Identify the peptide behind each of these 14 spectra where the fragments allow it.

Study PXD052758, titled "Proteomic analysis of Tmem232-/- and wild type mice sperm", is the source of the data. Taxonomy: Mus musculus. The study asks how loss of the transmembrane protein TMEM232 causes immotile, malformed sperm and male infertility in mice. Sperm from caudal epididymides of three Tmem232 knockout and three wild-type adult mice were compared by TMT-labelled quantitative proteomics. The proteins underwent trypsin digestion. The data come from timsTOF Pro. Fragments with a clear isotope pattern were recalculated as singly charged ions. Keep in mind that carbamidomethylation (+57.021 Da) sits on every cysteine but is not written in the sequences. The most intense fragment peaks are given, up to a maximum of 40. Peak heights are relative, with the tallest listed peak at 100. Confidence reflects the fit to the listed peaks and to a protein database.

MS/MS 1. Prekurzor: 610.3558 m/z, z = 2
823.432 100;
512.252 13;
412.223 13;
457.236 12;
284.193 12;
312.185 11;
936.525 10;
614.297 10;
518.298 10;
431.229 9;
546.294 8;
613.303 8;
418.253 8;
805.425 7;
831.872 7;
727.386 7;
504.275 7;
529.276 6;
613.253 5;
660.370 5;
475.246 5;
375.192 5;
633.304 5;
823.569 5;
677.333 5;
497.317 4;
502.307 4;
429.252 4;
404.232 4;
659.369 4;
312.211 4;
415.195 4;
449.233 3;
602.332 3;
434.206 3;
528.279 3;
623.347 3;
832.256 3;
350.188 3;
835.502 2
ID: GILLYGTKAQR, 90%
PTMs: none
Formula: C55H94N16O15
Protein match: Very long-chain specific acyl-CoA dehydrogenase, mitochondrial (Acadvl, P50544)
Protein's organism: Mus musculus
Explained peaks:
| m/z | ion |
|---|---|
| 823.43 | y7 |
| 412.22 | y7 2+ |
| 284.19 | b3 |
| 936.53 | y8 |
| 805.43 | y7-H2O |
| 660.37 | y6 |
| 502.31 | y4 |

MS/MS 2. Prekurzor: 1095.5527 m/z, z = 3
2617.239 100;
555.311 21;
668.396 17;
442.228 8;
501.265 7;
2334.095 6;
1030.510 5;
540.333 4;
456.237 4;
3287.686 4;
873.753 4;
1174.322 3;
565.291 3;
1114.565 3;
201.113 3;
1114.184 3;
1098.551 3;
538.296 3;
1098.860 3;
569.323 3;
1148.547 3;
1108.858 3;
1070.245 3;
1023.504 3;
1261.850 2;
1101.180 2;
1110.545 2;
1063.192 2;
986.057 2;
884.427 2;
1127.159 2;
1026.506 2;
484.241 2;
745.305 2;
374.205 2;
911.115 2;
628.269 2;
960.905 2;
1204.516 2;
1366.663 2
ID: VVQDLIPWDAGTDSGVTYESPNKPTIPQEK, 60%
Explained peaks:
| m/z | ion |
|---|---|
| 2617.24 | y24 |
| 555.31 | b5 |
| 668.40 | b6 |
| 442.23 | b4 |
| 501.27 | y4 |
| 2334.10 | y22 |
| 538.30 | internal PNKPT |
| 484.24 | y4-NH3 |
| 628.27 | internal PWDAGT |

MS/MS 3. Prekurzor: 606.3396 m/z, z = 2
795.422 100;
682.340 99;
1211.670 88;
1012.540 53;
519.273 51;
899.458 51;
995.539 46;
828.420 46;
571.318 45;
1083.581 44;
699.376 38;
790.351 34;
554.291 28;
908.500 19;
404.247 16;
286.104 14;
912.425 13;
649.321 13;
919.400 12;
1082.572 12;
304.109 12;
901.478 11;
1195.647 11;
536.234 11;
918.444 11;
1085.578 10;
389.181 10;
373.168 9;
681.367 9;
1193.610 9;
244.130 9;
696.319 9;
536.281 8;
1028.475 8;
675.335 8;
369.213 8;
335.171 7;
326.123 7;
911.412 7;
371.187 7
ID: KALAEQPEGLR, 99%
PTMs: none
Formula: C52H90N16O17
Protein match: Prominin-2 (Prom2, Q3UUY6)
Protein's organism: Mus musculus
Explained peaks:
| m/z | ion |
|---|---|
| 1211.67 | parent |
| 1012.54 | y9 |
| 899.46 | y8 |
| 828.42 | y7 |
| 571.32 | y5 |
| 1083.58 | y10 |
| 699.38 | y6 |
| 554.29 | y5-NH3 |
| 681.37 | y6-H2O |

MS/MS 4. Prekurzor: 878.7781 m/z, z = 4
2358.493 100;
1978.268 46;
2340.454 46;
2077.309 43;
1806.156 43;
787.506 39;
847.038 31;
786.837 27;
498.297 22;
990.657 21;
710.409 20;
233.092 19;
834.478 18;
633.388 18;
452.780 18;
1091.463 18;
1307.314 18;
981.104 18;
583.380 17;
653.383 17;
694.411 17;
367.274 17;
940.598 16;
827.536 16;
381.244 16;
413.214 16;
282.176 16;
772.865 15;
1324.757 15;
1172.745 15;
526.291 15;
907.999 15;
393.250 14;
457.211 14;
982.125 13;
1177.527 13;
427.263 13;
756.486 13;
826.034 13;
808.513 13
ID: MESPVELLAALPALVTALALLLAWLLLRRGAAR, 60%
Explained peaks:
| m/z | ion |
|---|---|
| 2358.49 | y22 |
| 1978.27 | y18 |
| 2340.45 | y22-H2O |
| 2077.31 | y19 |
| 1806.16 | y16 |
| 847.04 | y15 2+ |
| 786.84 | y22 3+ |
| 233.09 | a2 |
| 633.39 | y11-NH3 2+ |
| 1307.31 | y25 2+ |
| 981.10 | y18-NH3 2+ |

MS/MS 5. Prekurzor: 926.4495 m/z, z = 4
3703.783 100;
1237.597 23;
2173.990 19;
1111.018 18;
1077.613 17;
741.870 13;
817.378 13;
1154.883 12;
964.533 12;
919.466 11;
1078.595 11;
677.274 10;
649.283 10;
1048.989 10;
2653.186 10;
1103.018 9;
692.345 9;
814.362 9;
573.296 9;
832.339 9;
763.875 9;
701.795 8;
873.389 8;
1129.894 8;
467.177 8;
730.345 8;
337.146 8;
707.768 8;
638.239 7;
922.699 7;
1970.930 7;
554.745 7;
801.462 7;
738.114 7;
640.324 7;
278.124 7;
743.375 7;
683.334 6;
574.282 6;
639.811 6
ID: KIDAFQHMQHFVQTMQQQAQHAIATEDQQHK, 60%
Explained peaks:
| m/z | ion |
|---|---|
| 1111.02 | y19 2+ |
| 741.87 | b12 2+ |
| 692.35 | b11 2+ |
| 730.35 | y13-NH3 2+ |
| 1970.93 | b16 |
| 683.33 | b11-H2O 2+ |

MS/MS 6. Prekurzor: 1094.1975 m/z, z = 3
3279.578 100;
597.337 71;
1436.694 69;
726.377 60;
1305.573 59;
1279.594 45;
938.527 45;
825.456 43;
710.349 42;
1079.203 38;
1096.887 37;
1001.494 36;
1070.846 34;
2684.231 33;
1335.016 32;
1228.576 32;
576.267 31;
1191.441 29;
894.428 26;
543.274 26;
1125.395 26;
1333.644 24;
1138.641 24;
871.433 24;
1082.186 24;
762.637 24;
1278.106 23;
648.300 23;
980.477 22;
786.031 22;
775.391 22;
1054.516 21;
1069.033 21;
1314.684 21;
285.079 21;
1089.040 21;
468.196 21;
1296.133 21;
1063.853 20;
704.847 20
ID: YTVSKDEAQEATLISCDACSLIVELLHQS, 90%
PTMs: only the fixed ones
Formula: C139H226N36O51S2
Protein match: DnaJ homolog subfamily C member 24 (Dnajc24, Q91ZF0)
Protein's organism: Mus musculus
Explained peaks:
| m/z | ion |
|---|---|
| 597.34 | y5 |
| 1436.69 | b13 |
| 726.38 | y6 |
| 1305.57 | b12-H2O |
| 938.53 | y8 |
| 825.46 | y7 |
| 710.35 | b13-NH3 2+ |
| 2684.23 | b24 |
| 1228.58 | b22 2+ |
| 576.27 | b10 2+ |
| 894.43 | b8 |
| 1333.64 | b24-H2O 2+ |
| 1138.64 | y10 |
| 1278.11 | b23 2+ |
| 775.39 | b14 2+ |

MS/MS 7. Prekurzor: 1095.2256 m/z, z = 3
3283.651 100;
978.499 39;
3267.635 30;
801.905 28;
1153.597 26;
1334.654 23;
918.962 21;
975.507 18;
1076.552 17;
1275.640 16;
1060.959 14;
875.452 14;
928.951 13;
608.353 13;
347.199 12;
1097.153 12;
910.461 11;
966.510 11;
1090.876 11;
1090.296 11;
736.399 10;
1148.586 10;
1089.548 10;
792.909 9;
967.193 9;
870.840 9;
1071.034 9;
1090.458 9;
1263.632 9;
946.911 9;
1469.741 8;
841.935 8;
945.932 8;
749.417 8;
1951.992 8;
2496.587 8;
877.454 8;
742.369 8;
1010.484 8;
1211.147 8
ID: LGTTRAPSYGAGELLDFSLADAVNQEFLATR, 90%
PTMs: none
Formula: C145H227N39O48
Protein match: Desmin (Des, P31001)
Protein's organism: Mus musculus
Explained peaks:
| m/z | ion |
|---|---|
| 3283.65 | parent |
| 978.50 | y8 |
| 801.91 | b16 2+ |
| 1153.60 | b23 2+ |
| 1334.65 | y12 |
| 918.96 | b18 2+ |
| 975.51 | b19 2+ |
| 1076.55 | y19 2+ |
| 875.45 | b17 2+ |
| 347.20 | y3 |
| 910.46 | b18-NH3 2+ |
| 966.51 | b19-H2O 2+ |
| 736.40 | y6 |
| 1148.59 | y10 |
| 1089.55 | parent-NH3 3+ |
| 792.91 | b16-H2O 2+ |
| 1263.63 | y11 |

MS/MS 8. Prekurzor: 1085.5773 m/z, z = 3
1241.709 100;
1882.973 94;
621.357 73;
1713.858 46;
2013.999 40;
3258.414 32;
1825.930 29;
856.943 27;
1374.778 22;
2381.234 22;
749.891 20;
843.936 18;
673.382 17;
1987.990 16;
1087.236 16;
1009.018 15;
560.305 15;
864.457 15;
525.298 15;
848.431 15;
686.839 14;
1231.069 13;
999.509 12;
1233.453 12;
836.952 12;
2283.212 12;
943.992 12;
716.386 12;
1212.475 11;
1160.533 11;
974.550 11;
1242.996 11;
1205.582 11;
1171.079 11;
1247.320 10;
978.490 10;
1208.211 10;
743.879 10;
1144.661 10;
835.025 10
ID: VDPQLVDGHLSYFLGAIGMPGLTSLIGVQEK, 90%
PTMs: none
Formula: C148H236N36O44S
Protein match: Prostaglandin reductase 2 (Ptgr2, Q8VDQ1)
Protein's organism: Mus musculus
Explained peaks:
| m/z | ion |
|---|---|
| 1241.71 | y12 |
| 1882.97 | b18 |
| 621.36 | y12 2+ |
| 2014.00 | b19 |
| 1825.93 | b17 |
| 856.94 | b16 2+ |
| 673.38 | y6 |
| 560.31 | y5 |
| 848.43 | b16-NH3 2+ |
| 974.55 | y9 |
| 1144.66 | y11 |

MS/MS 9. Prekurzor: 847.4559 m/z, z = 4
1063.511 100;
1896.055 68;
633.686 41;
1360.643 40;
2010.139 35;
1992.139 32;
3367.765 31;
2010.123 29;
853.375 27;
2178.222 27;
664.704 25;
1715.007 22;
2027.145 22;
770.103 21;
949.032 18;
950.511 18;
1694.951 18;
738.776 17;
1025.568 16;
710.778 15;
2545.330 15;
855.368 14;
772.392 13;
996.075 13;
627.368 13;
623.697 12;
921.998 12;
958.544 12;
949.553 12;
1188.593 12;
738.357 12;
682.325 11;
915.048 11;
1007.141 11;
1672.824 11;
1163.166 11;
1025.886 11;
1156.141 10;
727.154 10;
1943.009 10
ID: QWAAVNTKPIRPTLHLSLPAEPLDCQTTTK, 60%
Explained peaks:
| m/z | ion |
|---|---|
| 1063.51 | y9 |
| 1896.06 | b17-H2O |
| 1360.64 | y12 |
| 2010.12 | b18-NH3 |
| 853.38 | y7 |
| 2178.22 | b20-NH3 |
| 2027.15 | b18 |
| 949.03 | b17-NH3 2+ |

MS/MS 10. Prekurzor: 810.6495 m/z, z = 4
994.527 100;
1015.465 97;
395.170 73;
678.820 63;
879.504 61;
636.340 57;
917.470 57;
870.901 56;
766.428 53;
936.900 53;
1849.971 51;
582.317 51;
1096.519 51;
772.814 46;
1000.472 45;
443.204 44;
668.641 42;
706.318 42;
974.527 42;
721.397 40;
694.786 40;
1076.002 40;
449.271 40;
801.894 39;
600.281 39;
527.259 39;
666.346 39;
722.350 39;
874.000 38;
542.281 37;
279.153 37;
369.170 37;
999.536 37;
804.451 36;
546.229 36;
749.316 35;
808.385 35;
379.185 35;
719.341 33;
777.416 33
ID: EHQPEEILFHNAEPSMGTVVDLDLFFPK, 60%
Explained peaks:
| m/z | ion |
|---|---|
| 994.53 | y8 |
| 1015.47 | b18-H2O 2+ |
| 395.17 | b3 |
| 678.82 | b11-H2O 2+ |
| 879.50 | y7 |
| 870.90 | b15-H2O 2+ |
| 766.43 | y6 |
| 936.90 | b16-NH3 2+ |
| 582.32 | internal PEEIL |

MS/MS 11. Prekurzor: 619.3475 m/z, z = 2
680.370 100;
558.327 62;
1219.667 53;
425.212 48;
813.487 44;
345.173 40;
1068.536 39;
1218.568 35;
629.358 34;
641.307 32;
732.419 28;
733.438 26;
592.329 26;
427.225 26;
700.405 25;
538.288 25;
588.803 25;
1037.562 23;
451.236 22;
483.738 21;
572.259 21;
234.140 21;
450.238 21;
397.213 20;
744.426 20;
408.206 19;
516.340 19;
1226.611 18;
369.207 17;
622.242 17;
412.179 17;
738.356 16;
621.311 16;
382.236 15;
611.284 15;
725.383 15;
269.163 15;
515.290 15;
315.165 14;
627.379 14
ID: SLSHLAAPVQSK, 99%
PTMs: none
Formula: C54H92N16O17
Protein match: Golgin subfamily A member 2 (Golga2, Q921M4)
Protein's organism: Mus musculus
Explained peaks:
| m/z | ion |
|---|---|
| 680.37 | b7 |
| 558.33 | y5 |
| 425.21 | b4 |
| 813.49 | y8 |
| 345.17 | y3-NH3 |
| 629.36 | y6 |
| 700.41 | y7 |
| 538.29 | b5 |
| 1037.56 | y10 |
| 234.14 | y2 |
| 315.17 | internal VQS |

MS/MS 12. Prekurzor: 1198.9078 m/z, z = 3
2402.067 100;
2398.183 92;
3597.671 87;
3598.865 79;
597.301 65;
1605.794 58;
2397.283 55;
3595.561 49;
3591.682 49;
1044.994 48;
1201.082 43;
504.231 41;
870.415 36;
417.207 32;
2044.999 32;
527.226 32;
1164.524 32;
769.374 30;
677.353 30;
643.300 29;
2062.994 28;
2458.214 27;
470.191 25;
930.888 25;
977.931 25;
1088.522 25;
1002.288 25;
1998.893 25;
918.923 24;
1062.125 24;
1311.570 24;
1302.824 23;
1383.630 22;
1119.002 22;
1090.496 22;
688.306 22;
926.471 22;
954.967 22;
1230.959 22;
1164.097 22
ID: IESSSPSVTEGQTLDLNCAVM(ox)GLTYTQVTWYK, 60%
Explained peaks:
| m/z | ion |
|---|---|
| 597.30 | y4 |
| 1605.79 | y13 |
| 504.23 | b5 |
| 870.42 | b9-H2O |
| 769.37 | b8-H2O |
| 1088.52 | y8 |
| 918.92 | y15 2+ |
| 688.31 | b7 |

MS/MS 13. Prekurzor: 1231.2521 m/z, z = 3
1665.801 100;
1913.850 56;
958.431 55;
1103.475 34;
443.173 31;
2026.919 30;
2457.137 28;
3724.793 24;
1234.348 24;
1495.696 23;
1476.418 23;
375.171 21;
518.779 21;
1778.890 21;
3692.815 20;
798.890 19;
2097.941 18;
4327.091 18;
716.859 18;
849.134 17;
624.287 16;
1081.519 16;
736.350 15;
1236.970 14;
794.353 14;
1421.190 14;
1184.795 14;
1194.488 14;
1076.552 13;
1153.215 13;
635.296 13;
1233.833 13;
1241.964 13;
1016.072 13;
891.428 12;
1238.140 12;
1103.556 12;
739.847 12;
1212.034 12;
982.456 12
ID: SLPYNQPGTCYTLVALPTEDPTAVACTFSCVMK, 60%
Explained peaks:
| m/z | ion |
|---|---|
| 1665.80 | b15 |
| 1913.85 | y17 |
| 1103.48 | y9 |
| 2026.92 | y18 |
| 1495.70 | b13 |
| 375.17 | internal PYN |
| 1778.89 | b16 |
| 624.29 | y5 |
| 736.35 | y13 2+ |

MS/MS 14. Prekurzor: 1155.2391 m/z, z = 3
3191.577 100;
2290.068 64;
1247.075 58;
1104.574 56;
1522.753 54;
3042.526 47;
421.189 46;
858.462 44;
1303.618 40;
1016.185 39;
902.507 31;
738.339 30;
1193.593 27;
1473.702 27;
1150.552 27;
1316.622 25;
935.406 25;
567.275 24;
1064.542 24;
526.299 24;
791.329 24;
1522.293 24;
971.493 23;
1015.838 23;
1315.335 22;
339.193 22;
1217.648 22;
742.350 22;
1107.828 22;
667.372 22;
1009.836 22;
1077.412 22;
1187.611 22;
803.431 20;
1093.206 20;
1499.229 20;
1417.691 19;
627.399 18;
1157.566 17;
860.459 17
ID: AAMFPLQVLGFEVDAVNSVQFSNHTGYAHWK, 60%
Explained peaks:
| m/z | ion |
|---|---|
| 1247.08 | y22 2+ |
| 421.19 | b4 |
| 1303.62 | y23 2+ |
| 738.34 | y12 2+ |
| 742.35 | b7-NH3 |